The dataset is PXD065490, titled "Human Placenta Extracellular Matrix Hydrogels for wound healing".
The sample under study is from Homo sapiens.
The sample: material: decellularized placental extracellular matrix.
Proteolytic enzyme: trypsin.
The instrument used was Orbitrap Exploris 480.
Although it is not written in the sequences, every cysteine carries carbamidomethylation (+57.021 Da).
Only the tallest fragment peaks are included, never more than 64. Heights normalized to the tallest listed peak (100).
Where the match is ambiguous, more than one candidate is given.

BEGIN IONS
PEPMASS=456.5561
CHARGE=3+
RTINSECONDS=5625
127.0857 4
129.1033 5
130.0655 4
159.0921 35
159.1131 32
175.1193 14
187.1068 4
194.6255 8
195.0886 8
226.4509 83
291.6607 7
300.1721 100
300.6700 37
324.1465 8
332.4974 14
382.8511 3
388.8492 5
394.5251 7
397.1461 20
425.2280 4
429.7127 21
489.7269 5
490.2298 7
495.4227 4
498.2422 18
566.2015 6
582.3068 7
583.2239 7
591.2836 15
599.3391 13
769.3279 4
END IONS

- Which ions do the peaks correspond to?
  {"y1": 175.1193, "y3 2+": 194.6255, "y5": 599.3391, "y5 2+": 300.1721, "y8 2+": 429.7127, "y9 2+": 498.2422, "y9 3+": 332.4974, "y10 2+": 591.2836, "y10 3+": 394.5251, "b2": 187.1068, "b7": 769.3279, "y5-NH3": 582.3068, "y5-NH3 2+": 291.6607, "y9-NH3 2+": 489.7269, "a2": 159.1131, "int. HG": 195.0886, "int. WH": 324.1465, "int. HGSD": 397.1461, "int. PNGR": 425.2280, "imm W": 159.0921}

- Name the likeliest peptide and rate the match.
  SVWHGSDPNGRR
Confidence: 0.99
Not ruled out: none in contention